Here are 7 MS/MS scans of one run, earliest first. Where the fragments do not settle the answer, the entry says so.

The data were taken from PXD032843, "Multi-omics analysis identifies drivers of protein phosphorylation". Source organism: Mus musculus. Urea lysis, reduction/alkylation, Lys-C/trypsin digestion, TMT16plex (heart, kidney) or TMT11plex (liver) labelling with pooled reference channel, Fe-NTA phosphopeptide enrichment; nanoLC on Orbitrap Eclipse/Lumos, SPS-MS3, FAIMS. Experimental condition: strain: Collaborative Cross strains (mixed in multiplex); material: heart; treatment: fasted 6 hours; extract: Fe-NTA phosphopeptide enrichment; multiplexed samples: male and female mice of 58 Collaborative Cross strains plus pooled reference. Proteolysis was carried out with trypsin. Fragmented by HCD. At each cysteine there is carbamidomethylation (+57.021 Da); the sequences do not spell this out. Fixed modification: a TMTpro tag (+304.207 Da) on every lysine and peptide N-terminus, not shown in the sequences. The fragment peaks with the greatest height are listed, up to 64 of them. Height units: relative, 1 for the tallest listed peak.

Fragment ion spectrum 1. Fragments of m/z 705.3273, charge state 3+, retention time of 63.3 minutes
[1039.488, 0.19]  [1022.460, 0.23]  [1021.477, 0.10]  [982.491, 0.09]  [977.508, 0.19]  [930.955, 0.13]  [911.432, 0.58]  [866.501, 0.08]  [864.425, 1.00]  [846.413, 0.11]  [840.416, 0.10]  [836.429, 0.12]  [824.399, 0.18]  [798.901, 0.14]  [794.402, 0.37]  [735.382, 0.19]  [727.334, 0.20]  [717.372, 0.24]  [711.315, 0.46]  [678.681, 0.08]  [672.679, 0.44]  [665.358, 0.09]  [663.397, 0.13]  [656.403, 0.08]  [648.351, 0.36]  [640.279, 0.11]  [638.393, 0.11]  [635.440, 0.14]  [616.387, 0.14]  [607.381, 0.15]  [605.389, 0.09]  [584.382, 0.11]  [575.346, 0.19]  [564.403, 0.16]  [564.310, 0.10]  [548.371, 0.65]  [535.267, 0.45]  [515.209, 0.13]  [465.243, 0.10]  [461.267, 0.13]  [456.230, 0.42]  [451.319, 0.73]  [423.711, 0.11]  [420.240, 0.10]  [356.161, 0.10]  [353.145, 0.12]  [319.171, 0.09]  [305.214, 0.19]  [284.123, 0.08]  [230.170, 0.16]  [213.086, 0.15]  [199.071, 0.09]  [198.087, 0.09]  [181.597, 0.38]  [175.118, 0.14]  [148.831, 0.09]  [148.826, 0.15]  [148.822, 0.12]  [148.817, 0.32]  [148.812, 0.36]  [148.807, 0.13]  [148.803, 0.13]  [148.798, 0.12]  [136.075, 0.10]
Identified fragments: 864.425 = b5, 911.432 = y9-H3PO4, 711.315 = y7-H3PO4, 535.267 = b2, 456.230 = y4, 648.351 = b3, 717.372 = b4-H2O, 1039.488 = y10-H3PO4, 305.214 = intact tag, 977.508 = b6, 735.382 = b4, 824.399 = y8-H3PO4, 175.118 = y1, 836.429 = a5, 640.279 = y6-H3PO4, 846.413 = b5-H2O, 356.161 = y7-H3PO4(2+), 420.240 = b1, 319.171 = y3
Leading candidate: DDISEIQSLAS[Phospho]DHSGR
Estimated probability: 0.99
Intensity explained: 40%; From protein: Tight junction protein 1 (Tjp1, P39447); Protein positions: 287-302

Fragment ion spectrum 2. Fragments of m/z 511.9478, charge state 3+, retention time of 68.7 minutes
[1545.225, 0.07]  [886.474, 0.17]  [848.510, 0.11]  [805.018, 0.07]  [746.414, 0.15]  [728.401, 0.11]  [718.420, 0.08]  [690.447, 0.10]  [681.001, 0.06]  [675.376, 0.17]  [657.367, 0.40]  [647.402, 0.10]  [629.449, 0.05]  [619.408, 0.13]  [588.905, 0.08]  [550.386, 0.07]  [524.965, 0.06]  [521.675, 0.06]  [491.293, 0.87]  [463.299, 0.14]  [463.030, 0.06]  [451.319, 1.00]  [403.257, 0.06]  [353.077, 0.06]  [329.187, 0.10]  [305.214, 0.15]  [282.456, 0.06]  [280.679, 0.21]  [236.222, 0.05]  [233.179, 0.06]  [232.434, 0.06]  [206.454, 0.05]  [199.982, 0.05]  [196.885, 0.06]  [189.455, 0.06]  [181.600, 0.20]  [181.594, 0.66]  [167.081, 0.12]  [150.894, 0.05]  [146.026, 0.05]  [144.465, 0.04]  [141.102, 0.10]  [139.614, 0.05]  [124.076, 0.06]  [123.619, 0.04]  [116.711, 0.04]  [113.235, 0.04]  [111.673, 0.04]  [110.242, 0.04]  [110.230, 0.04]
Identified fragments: 451.319 = y1, 491.293 = b1, 657.367 = b3-H2O, 675.376 = b3, 886.474 = b6-H3PO4, 305.214 = intact tag, 746.414 = b4, 463.299 = a1, 619.408 = y3-H3PO4, 728.401 = b4-H2O, 848.510 = y6-H3PO4, 690.447 = y4-H3PO4, 718.420 = a4, 550.386 = y2
Leading candidate: WPSAAS[Phospho]VK
Estimated probability: 0.99
Intensity explained: 55%; From protein: Ras-interacting protein 1 (Rasip1, Q3U0S6); Protein positions: 39-46

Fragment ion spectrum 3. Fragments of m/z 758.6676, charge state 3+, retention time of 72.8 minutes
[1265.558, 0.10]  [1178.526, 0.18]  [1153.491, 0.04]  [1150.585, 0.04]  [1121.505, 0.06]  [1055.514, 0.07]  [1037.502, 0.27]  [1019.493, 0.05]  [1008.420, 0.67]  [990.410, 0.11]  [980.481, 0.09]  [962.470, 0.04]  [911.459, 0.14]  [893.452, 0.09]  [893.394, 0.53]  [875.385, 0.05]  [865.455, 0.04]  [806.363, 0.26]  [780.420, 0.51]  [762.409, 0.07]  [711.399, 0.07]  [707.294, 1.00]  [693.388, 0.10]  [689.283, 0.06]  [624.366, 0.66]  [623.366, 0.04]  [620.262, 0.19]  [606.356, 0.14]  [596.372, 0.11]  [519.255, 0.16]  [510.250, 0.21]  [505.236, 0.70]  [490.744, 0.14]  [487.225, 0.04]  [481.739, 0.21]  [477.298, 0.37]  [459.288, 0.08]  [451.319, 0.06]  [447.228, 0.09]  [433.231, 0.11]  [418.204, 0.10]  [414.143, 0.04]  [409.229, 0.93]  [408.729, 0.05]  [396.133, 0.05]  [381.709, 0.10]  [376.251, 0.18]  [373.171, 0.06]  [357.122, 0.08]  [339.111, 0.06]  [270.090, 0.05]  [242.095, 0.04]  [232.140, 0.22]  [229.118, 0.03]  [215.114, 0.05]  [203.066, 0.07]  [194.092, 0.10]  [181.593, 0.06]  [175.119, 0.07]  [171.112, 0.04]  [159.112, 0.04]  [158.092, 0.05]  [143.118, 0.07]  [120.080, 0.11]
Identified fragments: 707.294 = y7, 505.236 = y5, 1008.420 = y10, 624.366 = b3, 893.394 = y9, 780.420 = b5-H3PO4, 477.298 = b2, 806.363 = y8, 232.140 = y2, 620.262 = y6, 376.251 = b1, 1178.526 = y12, 606.356 = b3-H2O, 911.459 = b6-H3PO4, 596.372 = a3, 120.080 = imm F, 990.410 = y10-H2O, 1265.558 = y13, 418.204 = y4, 693.388 = b4-H2O, 459.288 = b2-H2O, 711.399 = b4, 175.119 = y1, 1055.514 = b8-H3PO4, 203.066 = int. DS, 143.118 = int. GL-CO, 689.283 = y7-H2O, 373.171 = int. SGLD, 1121.505 = y11, 875.385 = y9-H2O, 158.092 = y1-NH3, 215.114 = y2-NH3, 171.112 = int. GL, 487.225 = y5-H2O, 1153.491 = b8, 229.118 = int. LD
Leading candidate: ATFSS[Phospho]MSGLDSVSDSGEGR
Estimated probability: 0.95
Intensity explained: 69%; From protein: LIM domain only 7 (Lmo7, A0AAQ4VMW3); Protein positions: 1000-1018

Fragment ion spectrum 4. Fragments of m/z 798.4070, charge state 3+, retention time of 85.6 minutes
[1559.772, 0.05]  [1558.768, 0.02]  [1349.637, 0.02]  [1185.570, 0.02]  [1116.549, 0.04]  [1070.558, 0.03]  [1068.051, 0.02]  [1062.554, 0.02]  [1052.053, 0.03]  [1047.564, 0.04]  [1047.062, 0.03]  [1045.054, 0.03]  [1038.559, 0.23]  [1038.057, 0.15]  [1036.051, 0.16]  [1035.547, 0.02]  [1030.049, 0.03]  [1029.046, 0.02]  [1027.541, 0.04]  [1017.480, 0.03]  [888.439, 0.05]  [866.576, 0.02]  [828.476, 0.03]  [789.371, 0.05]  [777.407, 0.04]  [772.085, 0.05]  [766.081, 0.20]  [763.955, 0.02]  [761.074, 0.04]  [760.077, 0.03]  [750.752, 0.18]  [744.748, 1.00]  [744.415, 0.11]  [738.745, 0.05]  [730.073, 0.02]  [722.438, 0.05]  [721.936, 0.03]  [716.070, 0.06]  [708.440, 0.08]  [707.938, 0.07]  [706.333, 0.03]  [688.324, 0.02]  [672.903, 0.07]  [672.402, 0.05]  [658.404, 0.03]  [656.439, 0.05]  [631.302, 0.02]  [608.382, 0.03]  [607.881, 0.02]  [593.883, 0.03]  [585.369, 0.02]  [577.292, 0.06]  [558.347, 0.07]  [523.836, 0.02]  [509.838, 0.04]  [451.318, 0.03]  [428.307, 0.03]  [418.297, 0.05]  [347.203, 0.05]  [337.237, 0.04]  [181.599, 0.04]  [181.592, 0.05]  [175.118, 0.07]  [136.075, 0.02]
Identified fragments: 558.347 = b7-H3PO4(2+), 672.903 = b9-H3PO4(2+) isotope, 175.118 = y1, 577.292 = y5, 656.439 = b3-NH3, 347.203 = y3, 789.371 = y7-CH4SO, 672.402 = b9-H3PO4(2+), 888.439 = y8-CH4SO, 418.297 = b1, 1116.549 = y10-CH4SO, 337.237 = b3(2+), 706.333 = y6, 1017.480 = y9-CH4SO, 721.936 = b10-H3PO4(2+), 608.382 = b8-H3PO4(2+) isotope, 607.881 = b8-H3PO4(2+), 136.075 = imm Y, 866.576 = b5-NH3, 523.836 = b6(2+), 688.324 = y6-H2O
Leading candidate: LVRPLYS[Phospho]VEVM[Oxidation]ETETAR
Estimated probability: 0.90
Intensity explained: 21%; From protein: Titin (Ttn, A2ASS6); Protein positions: 13898-13914

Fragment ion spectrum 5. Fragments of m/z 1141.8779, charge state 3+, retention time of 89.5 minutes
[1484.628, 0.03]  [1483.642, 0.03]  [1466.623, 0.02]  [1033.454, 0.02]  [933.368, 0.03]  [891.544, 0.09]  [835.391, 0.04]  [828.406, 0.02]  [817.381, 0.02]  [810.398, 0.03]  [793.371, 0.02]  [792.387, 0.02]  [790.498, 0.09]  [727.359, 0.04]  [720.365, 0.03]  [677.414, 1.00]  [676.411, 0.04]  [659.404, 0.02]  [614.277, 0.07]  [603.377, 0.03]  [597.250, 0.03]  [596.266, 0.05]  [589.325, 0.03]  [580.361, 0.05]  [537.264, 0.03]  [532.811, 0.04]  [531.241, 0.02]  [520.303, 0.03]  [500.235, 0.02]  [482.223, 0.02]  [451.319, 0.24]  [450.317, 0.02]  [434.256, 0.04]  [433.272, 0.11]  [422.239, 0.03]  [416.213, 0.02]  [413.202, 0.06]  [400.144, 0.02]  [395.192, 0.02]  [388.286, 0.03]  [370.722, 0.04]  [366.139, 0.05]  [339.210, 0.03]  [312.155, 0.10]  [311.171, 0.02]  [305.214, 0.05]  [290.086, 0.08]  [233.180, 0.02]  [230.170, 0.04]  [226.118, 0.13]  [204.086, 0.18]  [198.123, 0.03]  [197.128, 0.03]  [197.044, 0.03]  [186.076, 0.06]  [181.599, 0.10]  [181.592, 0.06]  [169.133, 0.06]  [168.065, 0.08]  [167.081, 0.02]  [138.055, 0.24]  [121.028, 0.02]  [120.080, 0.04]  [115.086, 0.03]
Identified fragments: 677.414 = y3, 451.319 = y1, 226.118 = int. PQ, 433.272 = b1, 312.155 = int. PVD, 790.498 = y4, 891.544 = y5, 614.277 = int. PVDTSN, 413.202 = int. PVDT, 169.133 = int. PV-CO, 580.361 = y2, 305.214 = intact tag, 835.391 = b5-H3PO4, 120.080 = imm F, 589.325 = b3-H3PO4, 1483.642 = b11-H3PO4, 198.123 = int. PQ-CO, 520.303 = b2, 197.128 = int. PV, 720.365 = b4-H3PO4, 422.239 = int. PQPV, 339.210 = y3(2+), 933.368 = b5, 537.264 = int. PQPVD, 500.235 = int. PVDTS, 659.404 = y3-H2O, 416.213 = int. TSNI
Leading candidate: QSS[Phospho]MDSEGNFNPQPVDTSNITIPEK
Estimated probability: 0.80

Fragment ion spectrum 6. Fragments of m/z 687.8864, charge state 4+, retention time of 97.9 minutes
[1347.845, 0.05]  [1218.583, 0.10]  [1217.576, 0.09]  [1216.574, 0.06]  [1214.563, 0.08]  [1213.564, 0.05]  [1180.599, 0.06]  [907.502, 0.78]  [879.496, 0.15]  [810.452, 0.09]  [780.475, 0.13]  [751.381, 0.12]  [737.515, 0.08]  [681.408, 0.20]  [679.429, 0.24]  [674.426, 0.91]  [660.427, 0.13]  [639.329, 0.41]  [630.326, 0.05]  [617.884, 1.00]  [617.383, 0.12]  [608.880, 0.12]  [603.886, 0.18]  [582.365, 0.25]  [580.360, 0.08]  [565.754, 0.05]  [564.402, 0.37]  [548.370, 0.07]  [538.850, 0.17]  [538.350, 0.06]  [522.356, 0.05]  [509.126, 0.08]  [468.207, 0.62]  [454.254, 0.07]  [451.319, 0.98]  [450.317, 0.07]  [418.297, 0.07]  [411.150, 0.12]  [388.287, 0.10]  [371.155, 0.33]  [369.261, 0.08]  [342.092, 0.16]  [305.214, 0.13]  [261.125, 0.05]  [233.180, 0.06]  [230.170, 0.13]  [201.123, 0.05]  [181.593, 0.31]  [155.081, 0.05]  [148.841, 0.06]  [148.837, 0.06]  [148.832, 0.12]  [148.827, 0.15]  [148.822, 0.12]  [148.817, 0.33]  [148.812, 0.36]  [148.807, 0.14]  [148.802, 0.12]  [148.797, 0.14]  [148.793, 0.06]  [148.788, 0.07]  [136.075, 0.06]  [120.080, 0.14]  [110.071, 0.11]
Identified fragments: 617.884 = b6(2+), 451.319 = y1, 674.426 = b7(2+), 564.402 = y2, 582.365 = b5(2+), 679.429 = y3, 538.850 = b4(2+), 879.496 = b11-H3PO4(2+), 305.214 = intact tag, 780.475 = y4, 608.880 = b6-H2O(2+), 509.126 = int. PS[Phospho]ED, 369.261 = b1(2+), 737.515 = b1, 1347.845 = b7
Leading candidate: KPLESALPS[Phospho]EDLTDLK
Estimated probability: 0.99
Intensity explained: 40%; From protein: Ryanodine receptor 2 (Ryr2, E9Q401); Protein positions: 4351-4366

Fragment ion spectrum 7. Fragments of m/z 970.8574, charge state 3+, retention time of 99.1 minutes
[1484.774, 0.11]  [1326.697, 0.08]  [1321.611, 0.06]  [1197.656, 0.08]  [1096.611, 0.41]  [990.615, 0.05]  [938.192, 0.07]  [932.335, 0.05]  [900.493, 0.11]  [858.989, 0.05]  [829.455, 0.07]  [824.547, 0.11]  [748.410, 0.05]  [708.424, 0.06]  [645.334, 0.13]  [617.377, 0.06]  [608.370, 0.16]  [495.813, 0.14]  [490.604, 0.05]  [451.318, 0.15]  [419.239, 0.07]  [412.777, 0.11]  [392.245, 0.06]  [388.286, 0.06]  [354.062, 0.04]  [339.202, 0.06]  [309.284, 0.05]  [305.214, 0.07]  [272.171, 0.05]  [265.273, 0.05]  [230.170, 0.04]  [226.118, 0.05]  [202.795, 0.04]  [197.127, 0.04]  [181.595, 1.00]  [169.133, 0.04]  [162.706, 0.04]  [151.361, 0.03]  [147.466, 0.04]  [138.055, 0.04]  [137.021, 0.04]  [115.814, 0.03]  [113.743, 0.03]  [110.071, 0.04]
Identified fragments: 1096.611 = y10, 608.370 = b6-H3PO4(2+), 495.813 = b4-H3PO4(2+), 645.334 = y5, 412.777 = b2(2+), 824.547 = b2, 1484.774 = y14, 900.493 = y8, 1197.656 = y11, 1326.697 = y12, 938.192 = parent-H3PO4(3+), 829.455 = y7, 305.214 = intact tag, 419.239 = y3, 392.245 = b1, 708.424 = b8-H3PO4(2+), 339.202 = int. PQL, 990.615 = b4-H3PO4, 858.989 = b11-H3PO4(2+), 748.410 = b8-H2O(2+), 272.171 = y2, 226.118 = int. PQ, 169.133 = int. PV-CO, 197.127 = int. PV
Leading candidate: SKPS[Phospho]PQLSAETPVAALPEFPR
Estimated probability: 0.99
Intensity explained: 54%; From protein: Tensin-1 (Tns1, E9Q0S6); Protein positions: 844-864